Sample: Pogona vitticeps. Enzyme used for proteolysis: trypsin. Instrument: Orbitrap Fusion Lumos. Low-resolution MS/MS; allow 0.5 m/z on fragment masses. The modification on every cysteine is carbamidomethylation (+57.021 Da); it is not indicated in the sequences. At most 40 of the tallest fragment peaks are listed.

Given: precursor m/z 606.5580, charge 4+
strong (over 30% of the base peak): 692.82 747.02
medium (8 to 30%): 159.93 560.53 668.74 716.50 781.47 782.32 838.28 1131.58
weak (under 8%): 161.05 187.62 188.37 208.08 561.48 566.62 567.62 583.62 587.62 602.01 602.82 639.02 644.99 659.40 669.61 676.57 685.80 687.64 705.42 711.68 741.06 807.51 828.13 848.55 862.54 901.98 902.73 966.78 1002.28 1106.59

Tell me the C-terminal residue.
That is arginine (R).

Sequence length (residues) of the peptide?
Number of residues: 21.

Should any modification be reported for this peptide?
Negative.

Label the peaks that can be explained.
y6 (848.55) | y8 +PW (1131.58) | y8^2+ (566.62) | y11^2+ +GGK (687.64) | y13^2+ +MG (781.47) | y14^2+ +I (838.28) | y15^2+ +K (901.98) | y16^2+ +E (966.78) | y16^3+ (644.99) | y17^2+ +A (1002.28) | y17^3+ (668.74) | b8 (862.54)

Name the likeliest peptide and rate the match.
SVYAAEKIMGGGKPWHKTCFR
Certainty: 99%

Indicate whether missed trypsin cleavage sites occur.
The enzyme failed to cut after K7 and K17, giving a count of 2.

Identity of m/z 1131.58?
m/z 1131.58 represents y8, namely the last 8 residues (PWHKTCFR), charge 1+.